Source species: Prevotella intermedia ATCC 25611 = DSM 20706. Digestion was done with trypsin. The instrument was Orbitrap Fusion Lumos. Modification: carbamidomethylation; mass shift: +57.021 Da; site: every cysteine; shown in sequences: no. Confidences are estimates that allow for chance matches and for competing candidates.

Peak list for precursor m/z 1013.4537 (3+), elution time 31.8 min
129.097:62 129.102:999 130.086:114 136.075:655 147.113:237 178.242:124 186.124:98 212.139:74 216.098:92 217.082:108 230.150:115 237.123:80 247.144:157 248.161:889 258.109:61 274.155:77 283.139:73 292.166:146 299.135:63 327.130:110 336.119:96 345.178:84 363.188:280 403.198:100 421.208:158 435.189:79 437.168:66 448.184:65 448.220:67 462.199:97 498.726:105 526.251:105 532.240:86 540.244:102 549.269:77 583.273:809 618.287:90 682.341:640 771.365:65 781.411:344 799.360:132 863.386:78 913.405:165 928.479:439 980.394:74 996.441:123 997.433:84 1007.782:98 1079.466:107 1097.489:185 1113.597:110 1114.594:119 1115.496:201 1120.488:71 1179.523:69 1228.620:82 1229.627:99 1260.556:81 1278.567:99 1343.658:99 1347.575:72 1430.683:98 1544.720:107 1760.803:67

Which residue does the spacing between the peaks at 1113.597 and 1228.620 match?
Delta = 115.023; match: aspartate (D) (residue mass 115.027).

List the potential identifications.
KYEQSYNTTYSENSDDGKFVVGYDTK 0.99

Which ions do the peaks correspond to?
y1-H2O: 129.102
y2: 248.161
y5: 583.273
immonium Y: 136.075
y6: 682.341
y8: 928.479
y7: 781.411
y3: 363.188
y1: 147.113
b9: 1115.496
b9-H2O: 1097.489
b7: 913.405
b3: 421.208
int FV: 247.144
b2: 292.166
b6: 799.360
b8-H2O: 996.441
y10 isotope: 1114.594
y2-H2O: 230.150
y1-NH3: 130.086
y10: 1113.597
int SE: 217.082
y14: 1544.720
b8-H2O 2+: 498.726
y4: 526.251
b3-H2O: 403.198
y11 isotope: 1229.627
y12: 1343.658
b10: 1278.567
int GK: 186.124
y13: 1430.683
precursor-NH3 3+: 1007.782
int GYD: 336.119
int QS: 216.098
b5-H2O: 618.287
b4-NH3: 532.240
b8-NH3: 997.433
y3-H2O: 345.178
y11: 1228.620
b10-H2O: 1260.556
int VGYD: 435.189
b4: 549.269
b2-H2O: 274.155
b11-H2O: 1347.575
y16: 1760.803
int DGKF: 448.220
int GYDT: 437.168
a6: 771.365
int EQ: 258.109

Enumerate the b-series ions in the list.
b2, b3, b4, b6, b7, b9 and b10.

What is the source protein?
Beta-lactamase-inhibitor-like PepSY-like domain-containing protein (CTI18_06730, A0A2G8IC80), residues 106 to 131; number of other genes with the same peptide: 10.

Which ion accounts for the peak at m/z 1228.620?
m/z: 1228.620 | Ion: y11 | Description: the last 11 residues (DGKFVVGYDTK), charge 1+

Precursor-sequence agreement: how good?
Calculated m/z 1013.4561 implies an error of -2.4 ppm.